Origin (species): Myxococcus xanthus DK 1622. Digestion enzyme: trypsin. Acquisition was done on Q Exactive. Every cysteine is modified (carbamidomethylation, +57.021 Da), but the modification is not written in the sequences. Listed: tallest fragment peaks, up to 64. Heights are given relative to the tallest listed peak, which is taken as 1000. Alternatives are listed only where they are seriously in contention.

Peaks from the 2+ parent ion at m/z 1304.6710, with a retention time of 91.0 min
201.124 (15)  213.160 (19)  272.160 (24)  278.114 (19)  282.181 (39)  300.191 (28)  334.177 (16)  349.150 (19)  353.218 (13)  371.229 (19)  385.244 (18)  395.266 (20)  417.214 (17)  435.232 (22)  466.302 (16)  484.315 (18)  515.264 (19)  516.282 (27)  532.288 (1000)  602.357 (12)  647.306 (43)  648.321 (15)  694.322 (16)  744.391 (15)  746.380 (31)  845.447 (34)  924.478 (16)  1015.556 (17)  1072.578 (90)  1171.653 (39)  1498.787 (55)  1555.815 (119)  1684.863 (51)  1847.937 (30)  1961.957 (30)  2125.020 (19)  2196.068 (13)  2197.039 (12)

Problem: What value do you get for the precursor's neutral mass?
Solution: M = (m/z − 1.00728) × 2 = 2607.327 Da.

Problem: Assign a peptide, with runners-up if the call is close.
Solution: VLSIAYNYEGPTEVGGLVVDPPYR - 99%

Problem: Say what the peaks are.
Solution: 435.232 y3 +PYR | 532.288 y4 +P | 647.306 y5 +D | 746.380 y6 +V | 845.447 y7 +V | 1015.556 y9 +GL | 1072.578 y10 +G | 1171.653 y11 +V | 1498.787 y14 +PTE | 1555.815 y15 +G | 1684.863 y16 +E | 1847.937 y17 +Y | 1961.957 y18 +N | 2125.020 y19 +Y | 2196.068 y20 +A | 213.160 b2 +VL | 300.191 b3 +S | 484.315 b5 +IA | 924.478 b8 +YNY | 515.264 y4-17 | 282.181 b3-18 | 395.266 b4-18 | 466.302 b5-18 | 744.391 b7-17 | 201.124 internal-LS | 272.160 internal-SIA | 278.114 internal-YN | 349.150 internal-AYN | 385.244 internal-LSIA

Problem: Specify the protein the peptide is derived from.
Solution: Arginine N-succinyltransferase (MXAN_6454, Q1CYE6), residues 109 to 132.

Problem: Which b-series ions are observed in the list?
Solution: b2, b3, b5 and b8.

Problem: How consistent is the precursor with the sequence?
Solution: theoretical_mz=1304.6683; error=+2.1 ppm.